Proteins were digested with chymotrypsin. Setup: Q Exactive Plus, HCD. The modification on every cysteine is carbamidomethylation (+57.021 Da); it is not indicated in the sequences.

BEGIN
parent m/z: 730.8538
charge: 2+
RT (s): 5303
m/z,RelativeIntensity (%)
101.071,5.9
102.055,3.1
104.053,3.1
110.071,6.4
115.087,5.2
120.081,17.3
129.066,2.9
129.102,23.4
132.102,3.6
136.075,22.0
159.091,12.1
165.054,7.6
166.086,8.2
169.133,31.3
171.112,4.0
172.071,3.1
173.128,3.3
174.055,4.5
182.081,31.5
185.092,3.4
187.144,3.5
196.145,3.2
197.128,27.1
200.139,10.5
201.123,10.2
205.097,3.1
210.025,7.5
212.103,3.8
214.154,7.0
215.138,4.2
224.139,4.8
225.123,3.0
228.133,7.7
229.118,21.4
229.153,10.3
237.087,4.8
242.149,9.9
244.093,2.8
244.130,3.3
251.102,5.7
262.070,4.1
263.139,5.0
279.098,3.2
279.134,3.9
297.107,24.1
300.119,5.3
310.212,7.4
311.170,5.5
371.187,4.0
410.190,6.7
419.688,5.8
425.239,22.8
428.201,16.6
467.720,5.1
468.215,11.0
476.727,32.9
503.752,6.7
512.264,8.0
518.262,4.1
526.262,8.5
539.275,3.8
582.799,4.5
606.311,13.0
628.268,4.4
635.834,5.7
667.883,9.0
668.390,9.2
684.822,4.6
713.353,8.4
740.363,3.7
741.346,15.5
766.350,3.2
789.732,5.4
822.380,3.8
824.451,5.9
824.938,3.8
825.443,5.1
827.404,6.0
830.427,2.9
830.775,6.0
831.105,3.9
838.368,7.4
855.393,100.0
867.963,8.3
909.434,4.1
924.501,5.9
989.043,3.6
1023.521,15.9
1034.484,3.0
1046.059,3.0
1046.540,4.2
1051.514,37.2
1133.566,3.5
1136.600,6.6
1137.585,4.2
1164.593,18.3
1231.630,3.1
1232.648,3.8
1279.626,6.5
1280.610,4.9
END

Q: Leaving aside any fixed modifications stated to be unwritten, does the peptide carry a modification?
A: No modification to report.

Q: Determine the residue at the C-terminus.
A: Tyrosine (Y)

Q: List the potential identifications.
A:
- DDRGPSLNPVLDY, 99%

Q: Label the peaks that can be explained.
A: 136.075 immonium Y, 169.133 int(PV-CO), 173.128 int(SL-CO), 182.081 y1, 185.092 int(PS), 197.128 int(PV), 200.139 int(LN-CO), 201.123 int(SL), 212.103 int(NP), 228.133 int(LN), 229.118 int(LD), 279.098 y2-H2O, 297.107 y2, 310.212 int(PVL), 311.170 int(NPV), 410.190 y3, 419.688 b8-NH3(2+), 425.239 int(PVLD), 428.201 b8(2+), 467.720 b9-H2O(2+), 468.215 b9-NH3(2+), 476.727 b9(2+), 526.262 b10(2+), 582.799 b11(2+), 606.311 y5, 628.268 b6, 713.353 a7, 741.346 b7, 827.404 a8, 838.368 b8-NH3, 855.393 b8, 1023.521 a10, 1034.484 b10-NH3, 1051.514 b10, 1136.600 a11, 1164.593 b11, 1279.626 b12

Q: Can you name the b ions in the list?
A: b6, b7, b8, b9, b10, b11 and b12.

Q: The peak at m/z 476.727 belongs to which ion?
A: For m/z 476.727, the assignment is b9(2+): the first 9 residues (DDRGPSLNP), charge 2+.